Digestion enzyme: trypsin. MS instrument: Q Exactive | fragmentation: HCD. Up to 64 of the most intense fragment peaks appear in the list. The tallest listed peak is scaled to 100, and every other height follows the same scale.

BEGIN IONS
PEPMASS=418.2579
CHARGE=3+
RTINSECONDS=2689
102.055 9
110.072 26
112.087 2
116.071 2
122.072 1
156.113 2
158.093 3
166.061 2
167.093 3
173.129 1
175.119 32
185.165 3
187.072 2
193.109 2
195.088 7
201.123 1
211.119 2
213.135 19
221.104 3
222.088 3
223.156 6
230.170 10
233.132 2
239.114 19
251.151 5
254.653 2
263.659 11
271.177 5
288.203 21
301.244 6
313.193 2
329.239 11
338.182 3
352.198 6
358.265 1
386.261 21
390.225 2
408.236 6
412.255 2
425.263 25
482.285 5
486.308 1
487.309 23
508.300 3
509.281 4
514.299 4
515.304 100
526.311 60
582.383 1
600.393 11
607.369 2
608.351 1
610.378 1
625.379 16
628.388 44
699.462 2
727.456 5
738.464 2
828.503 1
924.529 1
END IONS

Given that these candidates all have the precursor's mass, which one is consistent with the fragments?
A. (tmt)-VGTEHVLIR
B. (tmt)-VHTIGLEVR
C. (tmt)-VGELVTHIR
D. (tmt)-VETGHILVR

(tmt)-VGELVTHIR, candidate C. The b and y ion matches total 6 for A, 3 for B, 16 for C and 3 for D.

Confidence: very high
Assigned peaks: imm. E at 102.055; imm. H at 110.072; imm. R-NH3 at 112.087; y1-NH3 at 158.093; int. VT-CO at 173.129; y1 at 175.119; int. GE at 187.072; int. VT at 201.123; int. TH-CO at 211.119; y3^2 at 213.135; int. TH-H2O at 221.104; int. HI-CO at 223.156; intact tag at 230.170; int. TH at 239.114; int. HI at 251.151; y4-H2O^2 at 254.653; y4^2 at 263.659; y2-NH3 at 271.177; y2 at 288.203; a1 at 301.244; y5^2 at 313.193; b1 at 329.239; int. VTH at 338.182; int. THI at 352.198; a2 at 358.265; b2 at 386.261; y3-NH3 at 408.236; precursor-H2O^3 at 412.255; y3 at 425.263; a3 at 487.309; y4-H2O at 508.300; y4-NH3 at 509.281; b3 at 515.304; y4 at 526.311; a4 at 600.393; y5-H2O at 607.369; y5-NH3 at 608.351; b4-H2O at 610.378; y5 at 625.379; b4 at 628.388; a5 at 699.462; b5 at 727.456; y6 at 738.464; b6 at 828.503; y8 at 924.529